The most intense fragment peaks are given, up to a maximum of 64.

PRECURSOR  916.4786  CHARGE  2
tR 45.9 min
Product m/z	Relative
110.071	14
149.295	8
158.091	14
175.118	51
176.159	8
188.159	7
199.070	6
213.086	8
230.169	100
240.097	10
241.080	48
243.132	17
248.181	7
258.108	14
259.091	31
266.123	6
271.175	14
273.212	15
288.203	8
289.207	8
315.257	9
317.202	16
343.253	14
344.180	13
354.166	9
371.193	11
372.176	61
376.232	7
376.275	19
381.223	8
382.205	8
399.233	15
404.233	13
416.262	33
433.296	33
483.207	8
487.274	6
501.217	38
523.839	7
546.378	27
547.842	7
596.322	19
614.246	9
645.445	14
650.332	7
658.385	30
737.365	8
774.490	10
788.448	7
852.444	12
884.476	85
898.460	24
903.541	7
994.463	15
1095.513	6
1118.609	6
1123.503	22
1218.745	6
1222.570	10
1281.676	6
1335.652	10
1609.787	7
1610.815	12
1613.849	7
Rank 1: [TMT6plex]-SSM[Oxidation]YSQEEVLGK[TMT6plex]
Certainty: 99%
PTMs: a TMT 6/10/11-plex tag on the N-terminus, oxidation on M3 and a TMT 6/10/11-plex tag on K12
Precursor mass error: -0.7 ppm
Cleavages seen: 10 of 11
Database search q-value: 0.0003
Source protein: Nuclear pore complex protein Nup133 (Nup133, Q8R0G9)
Protein positions: 746-757
Measured neutral mass: 1830.943 Da
Stretches of unproven order: S5-Q6
Assignments:
376.275 y1
433.296 y2
546.378 y3
645.445 y4
774.490 y5
903.541 y6
1118.609 y8
1281.676 y9
317.202 b1
404.233 b2
487.274 b3-CH4SO
650.332 b4-CH4SO
737.365 b5-CH4SO
994.463 b7-CH4SO
1123.503 b8-CH4SO
1222.570 b9-CH4SO
1335.652 b10-CH4SO
289.207 a1
376.232 a2
884.476 prec-CH4SO 2+
230.169 tag ion

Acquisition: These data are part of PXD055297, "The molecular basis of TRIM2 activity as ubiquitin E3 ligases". Species listed for the study: Homo sapiens and Mus musculus. Experimental condition: method: TMT isobaric labelling, high pH reversed-phase fractionation, nanoLC-MS/MS DDA; fraction: fraction 11. Cleaved with trypsin. Fragmentation method: HCD.